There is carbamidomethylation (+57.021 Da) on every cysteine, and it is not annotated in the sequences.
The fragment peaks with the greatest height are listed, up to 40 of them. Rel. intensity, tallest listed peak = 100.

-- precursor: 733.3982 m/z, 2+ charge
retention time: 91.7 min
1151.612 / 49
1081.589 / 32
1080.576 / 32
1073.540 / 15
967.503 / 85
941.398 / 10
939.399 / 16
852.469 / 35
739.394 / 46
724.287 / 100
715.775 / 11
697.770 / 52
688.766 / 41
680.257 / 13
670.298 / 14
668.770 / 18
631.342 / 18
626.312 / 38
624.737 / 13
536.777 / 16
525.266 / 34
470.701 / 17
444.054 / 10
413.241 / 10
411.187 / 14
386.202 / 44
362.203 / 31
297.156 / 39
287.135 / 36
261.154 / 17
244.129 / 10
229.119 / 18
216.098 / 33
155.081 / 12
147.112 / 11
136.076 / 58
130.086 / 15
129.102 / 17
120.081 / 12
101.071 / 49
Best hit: VSQALDILTYTNK
Estimated confidence: 0.99
Also possible: nothing close
Modifications: none
Molecular formula: C65H108N16O22
Theoretical neutral mass: 1464.7824 Da
Precursor mass error: -0.4 ppm
Intensity explained: 65%
Bonds covered: 10 of 12
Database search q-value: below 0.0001
Species: Escherichia coli
Stretches of unproven order: V1-Q3
Fragment matches:
- 101.071: imm Q
- 129.102: y1-H2O
- 130.086: y1-NH3
- 136.076: imm Y
- 147.112: y1
- 216.098: internal SQ
- 229.119: internal LD
- 244.129: y2-NH3
- 261.154: y2
- 287.135: internal SQA
- 297.156: b3-H2O
- 362.203: y3
- 386.202: b4
- 525.266: y4
- 626.312: y5
- 631.342: y11-H2O++
- 739.394: y6
- 852.469: y7
- 967.503: y8
- 1080.576: y9
- 1081.589: y9 M+1
- 1151.612: y10

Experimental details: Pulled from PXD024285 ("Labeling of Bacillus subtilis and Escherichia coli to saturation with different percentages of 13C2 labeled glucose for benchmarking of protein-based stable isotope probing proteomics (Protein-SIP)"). Organisms in this study: Escherichia coli and Bacillus subtilis subsp. subtilis 6051-HGW. Recorded for this sample: strain: K12; material: cells; medium: M9 minimal medium with glucose; treatment: glucose-2-13C labeling; dose: 0% 13C2 glucose (natural abundance). The sample was digested using trypsin. Peptides were fragmented with HCD and the spectra were recorded on Q Exactive Plus.